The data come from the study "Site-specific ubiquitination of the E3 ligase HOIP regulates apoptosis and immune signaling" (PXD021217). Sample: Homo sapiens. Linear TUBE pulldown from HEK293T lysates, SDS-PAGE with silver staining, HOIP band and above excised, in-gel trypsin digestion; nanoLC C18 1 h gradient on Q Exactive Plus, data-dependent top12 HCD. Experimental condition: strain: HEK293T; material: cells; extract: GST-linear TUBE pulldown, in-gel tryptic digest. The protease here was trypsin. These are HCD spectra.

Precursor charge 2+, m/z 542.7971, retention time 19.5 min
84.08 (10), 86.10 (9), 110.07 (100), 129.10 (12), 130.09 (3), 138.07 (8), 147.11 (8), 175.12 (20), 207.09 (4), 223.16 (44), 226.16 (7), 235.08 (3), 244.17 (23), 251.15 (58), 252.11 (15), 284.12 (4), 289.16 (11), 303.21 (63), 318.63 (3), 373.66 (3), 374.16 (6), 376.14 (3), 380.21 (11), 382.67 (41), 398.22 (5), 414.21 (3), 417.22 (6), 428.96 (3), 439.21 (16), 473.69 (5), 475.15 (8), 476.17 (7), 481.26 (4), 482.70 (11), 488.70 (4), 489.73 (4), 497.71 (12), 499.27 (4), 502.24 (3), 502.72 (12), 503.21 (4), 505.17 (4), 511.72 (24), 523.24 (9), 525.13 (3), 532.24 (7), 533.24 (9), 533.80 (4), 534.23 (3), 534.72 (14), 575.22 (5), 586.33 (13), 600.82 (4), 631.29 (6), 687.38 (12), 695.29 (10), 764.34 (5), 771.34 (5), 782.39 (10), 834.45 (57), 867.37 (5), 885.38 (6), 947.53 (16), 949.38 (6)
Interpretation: HLFTPADKR, high, 99%
Modifications: none
Chemical formula: C49H77N15O13
Theoretical neutral mass: 1083.5825 Da
Share of listed intensity explained: 54%
Cleavages seen: 6 of 8
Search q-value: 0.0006
Protein match: Exosome complex exonuclease RRP44 (DIS3, Q9Y2L1)
Location: 371-379
Neutral mass: 1083.580 Da
Identified fragments: 84.08 is imm. K-17, 86.10 is imm. L/I, 110.07 is imm. H, 175.12 is y1, 223.16 is a2, 251.15 is b2, 284.12 is internal PAD, 303.21 is y2, 380.21 is b3-18, 398.22 is b3, 481.26 is b4-18, 499.27 is b4, 533.80 is precursor-18^2, 586.33 is y5, 687.38 is y6, 782.39 is b7, 834.45 is y7, 947.53 is y8